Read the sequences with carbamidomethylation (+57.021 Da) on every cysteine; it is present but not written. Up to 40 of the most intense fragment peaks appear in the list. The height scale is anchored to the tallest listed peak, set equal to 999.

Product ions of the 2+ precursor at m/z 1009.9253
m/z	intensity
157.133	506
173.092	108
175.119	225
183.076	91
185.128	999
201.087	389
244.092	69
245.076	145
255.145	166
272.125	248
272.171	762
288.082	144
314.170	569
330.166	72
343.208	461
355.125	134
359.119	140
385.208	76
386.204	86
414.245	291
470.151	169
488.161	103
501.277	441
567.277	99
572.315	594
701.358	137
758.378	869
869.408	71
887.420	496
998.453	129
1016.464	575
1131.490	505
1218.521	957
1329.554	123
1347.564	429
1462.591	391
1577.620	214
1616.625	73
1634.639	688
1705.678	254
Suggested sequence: IAEAGDDESDEEGEASAAPR 99%
Elemental formula: C79H123N23O39
Calculated mass: 2017.8349 Da
Error: +0.6 ppm
Residues the ladder does not order: I1-A2
Marked peaks: a2 157.133, int(AE-CO) 173.092, y1 175.119, int(AE-H2O) 183.076, b2 185.128, int(AE) 201.087, int(AGD) 244.092, int(DE) 245.076, y2-NH3 255.145, int(AEA) 272.125, y2 272.171, int(GDD) 288.082, b3 314.170, y3 343.208, int(AGDD) 359.119, b4 385.208, y4 414.245, y5 501.277, y6 572.315, y7 701.358, y8 758.378, y9-H2O 869.408, y9 887.420, y10-H2O 998.453, y10 1016.464, y11 1131.490, y12 1218.521, y13-H2O 1329.554, y13 1347.564, y14 1462.591, y15 1577.620, y16-H2O 1616.625, y16 1634.639, y17 1705.678

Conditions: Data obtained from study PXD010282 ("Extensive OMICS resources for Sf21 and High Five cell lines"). Species in the dataset: Spodoptera frugiperda and Trichoplusia ni. Cleaved with trypsin. Where isotope peaks gave a fragment's charge, it was converted to its singly charged m/z.